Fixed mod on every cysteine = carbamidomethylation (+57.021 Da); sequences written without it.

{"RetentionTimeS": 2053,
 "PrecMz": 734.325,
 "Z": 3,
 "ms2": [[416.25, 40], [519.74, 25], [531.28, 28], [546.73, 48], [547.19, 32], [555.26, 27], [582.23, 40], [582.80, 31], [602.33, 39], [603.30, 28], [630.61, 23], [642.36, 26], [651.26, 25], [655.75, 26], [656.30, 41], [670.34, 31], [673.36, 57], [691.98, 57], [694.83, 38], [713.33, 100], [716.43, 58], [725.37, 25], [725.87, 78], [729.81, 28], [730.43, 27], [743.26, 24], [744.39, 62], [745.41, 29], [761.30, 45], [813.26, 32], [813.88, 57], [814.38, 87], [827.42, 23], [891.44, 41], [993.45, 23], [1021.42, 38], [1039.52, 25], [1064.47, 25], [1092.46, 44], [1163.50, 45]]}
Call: ADRDESSPYAAM(ox)M(ox)AAADVAAR (90%)
PTMs: oxidation on M12 and oxidation on M13
Backbone bonds with an ion: 8 of 20
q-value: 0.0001
Protein match: Ribosomal protein RPS14 (RPS14, A0A125YXW1)
Residues: 69-89
Taxon: Toxoplasma gondii
Stretches of unproven order: A1-S7, P8-Y9, A16-R21
Identified fragments: [(519.74, "y10^2+"), (546.73, "b10^2+"), (555.26, "y11^2+"), (602.33, "y6"), (673.36, "y7"), (744.39, "y8"), (761.30, "b7"), (891.44, "y9"), (1021.42, "b9"), (1064.47, "a10"), (1092.46, "b10"), (1163.50, "b11")]

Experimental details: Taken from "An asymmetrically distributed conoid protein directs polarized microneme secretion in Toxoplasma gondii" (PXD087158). The biological material was derived from Toxoplasma gondii ME49. Proximity-labelling proteomics in Toxoplasma gondii to map protein neighbourhoods of the inner conoid. CF5-TurboID samples were compared with cytosolic TurboID controls, and N- and C-terminal ICAT TurboID fusions were compared with matching controls, with two to three biological replicates each. Sample details: extract: streptavidin enrichment of biotinylated proteins, in-gel tryptic digest. Digested with trypsin.